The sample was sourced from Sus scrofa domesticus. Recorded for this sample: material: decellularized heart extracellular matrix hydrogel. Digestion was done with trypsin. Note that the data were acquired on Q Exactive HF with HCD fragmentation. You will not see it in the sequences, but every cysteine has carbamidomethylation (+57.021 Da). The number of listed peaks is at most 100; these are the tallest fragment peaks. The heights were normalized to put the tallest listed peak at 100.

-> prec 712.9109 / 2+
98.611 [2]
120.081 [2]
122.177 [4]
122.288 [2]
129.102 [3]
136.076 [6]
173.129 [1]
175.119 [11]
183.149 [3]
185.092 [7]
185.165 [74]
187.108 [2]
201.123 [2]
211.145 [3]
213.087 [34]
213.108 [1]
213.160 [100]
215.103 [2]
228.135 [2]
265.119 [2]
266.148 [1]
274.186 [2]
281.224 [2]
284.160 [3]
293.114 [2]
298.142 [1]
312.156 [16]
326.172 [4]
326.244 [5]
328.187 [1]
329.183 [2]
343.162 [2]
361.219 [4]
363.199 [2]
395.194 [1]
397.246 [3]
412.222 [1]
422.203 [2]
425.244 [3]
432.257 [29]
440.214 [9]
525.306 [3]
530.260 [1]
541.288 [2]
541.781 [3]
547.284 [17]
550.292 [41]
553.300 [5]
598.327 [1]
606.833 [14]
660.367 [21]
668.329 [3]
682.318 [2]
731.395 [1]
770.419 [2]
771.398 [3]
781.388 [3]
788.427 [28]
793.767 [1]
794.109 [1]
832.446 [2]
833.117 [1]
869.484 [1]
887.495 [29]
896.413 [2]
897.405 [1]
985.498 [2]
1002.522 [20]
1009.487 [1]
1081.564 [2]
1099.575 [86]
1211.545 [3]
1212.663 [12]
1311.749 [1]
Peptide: IVLPDVQLDASVR [99%]
Chemical formula: C63H109N17O20
Precursor mass error: +2.6 ppm
Cleavages seen: 11 of 12
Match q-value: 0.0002
Order taken from the database: I1-V2
Peak annotations: 213.160 -> b(2); 1099.575 -> y(10); 185.165 -> a(2); 550.292 -> y(10)²⁺; 213.087 -> internal PD; 887.495 -> y(8); 432.257 -> y(4); 788.427 -> y(7); 660.367 -> y(6); 1002.522 -> y(9); 547.284 -> y(5); 312.156 -> internal PDV; 606.833 -> y(11)²⁺; 1212.663 -> y(11); 175.119 -> y(1); 440.214 -> internal PDVQ; 185.092 -> internal PD-CO; 326.244 -> b(3); 553.300 -> internal PDVQL; 361.219 -> y(3); 326.172 -> internal LPD; 771.398 -> y(7)-NH3; 211.145 -> internal LP; 183.149 -> internal LP-CO; 541.781 -> y(10)-NH3²⁺; 668.329 -> internal PDVQLD; 187.108 -> internal SV; 770.419 -> y(7)-H2O; 228.135 -> internal VQ; 985.498 -> y(9)-NH3; 343.162 -> internal DVQ; 541.288 -> y(10)-H2O²⁺; 1081.564 -> y(10)-H2O; 215.103 -> internal DV; 274.186 -> y(2); 530.260 -> y(5)-NH3; 869.484 -> y(8)-H2O
Likely co-fragmented peptide: LVDSLDVGFDTSR [z=2] - 328.187 -> b(3); 363.199 -> y(3); 682.318 -> y(6); 781.388 -> y(7); 896.413 -> y(8)